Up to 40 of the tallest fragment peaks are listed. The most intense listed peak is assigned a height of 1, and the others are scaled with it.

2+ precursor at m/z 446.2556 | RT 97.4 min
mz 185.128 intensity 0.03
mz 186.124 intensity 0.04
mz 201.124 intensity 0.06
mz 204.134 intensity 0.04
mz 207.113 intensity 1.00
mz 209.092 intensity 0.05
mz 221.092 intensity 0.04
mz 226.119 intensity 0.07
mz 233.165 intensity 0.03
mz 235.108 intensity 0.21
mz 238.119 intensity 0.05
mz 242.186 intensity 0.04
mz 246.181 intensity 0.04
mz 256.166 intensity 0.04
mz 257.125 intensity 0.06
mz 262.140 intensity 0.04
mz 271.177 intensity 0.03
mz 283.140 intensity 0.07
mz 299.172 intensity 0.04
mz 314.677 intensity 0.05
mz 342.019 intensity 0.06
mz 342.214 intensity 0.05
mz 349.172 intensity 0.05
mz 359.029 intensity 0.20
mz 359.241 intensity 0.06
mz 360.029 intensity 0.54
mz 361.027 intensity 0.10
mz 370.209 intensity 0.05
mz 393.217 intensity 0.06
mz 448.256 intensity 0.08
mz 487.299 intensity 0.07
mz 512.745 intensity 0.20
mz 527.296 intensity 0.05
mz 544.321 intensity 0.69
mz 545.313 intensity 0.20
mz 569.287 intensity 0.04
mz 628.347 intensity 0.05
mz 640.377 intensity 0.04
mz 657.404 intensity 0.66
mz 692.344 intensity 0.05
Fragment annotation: {"359.241": "y3", "487.299": "y4", "544.321": "y5", "657.404": "y6", "235.108": "b2", "271.177": "y2-NH3", "342.214": "y3-NH3", "527.296": "y5-NH3", "640.377": "y6-NH3", "207.113": "a2", "185.128": "int(AI)", "257.125": "int(GQA)", "299.172": "int(LGQ)", "370.209": "int(LGQA)"}
Peptide: SFLGQAIR, probability 99%
Modified residues: none
Theoretical neutral mass: 890.4974 Da
Mass error: -0.8 ppm
Matched intensity: 57%
Bonds covered: 4 of 7
Protein match: Dihydropteroate synthase (folP, Q8KBS7)
Position in protein: 243-250
Taxon: Chlorobaculum tepidum
Measured neutral mass: 890.497 Da
Order not shown by the fragments: S1-F2, A6-R8

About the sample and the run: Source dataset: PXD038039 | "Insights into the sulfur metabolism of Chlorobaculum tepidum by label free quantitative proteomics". Source organism: Chlorobaculum tepidum TLS. Sample details: material: whole cell lysate; time: 40 hours post incubation. Digestion enzyme: trypsin. The peptide ions were fragmented by HCD.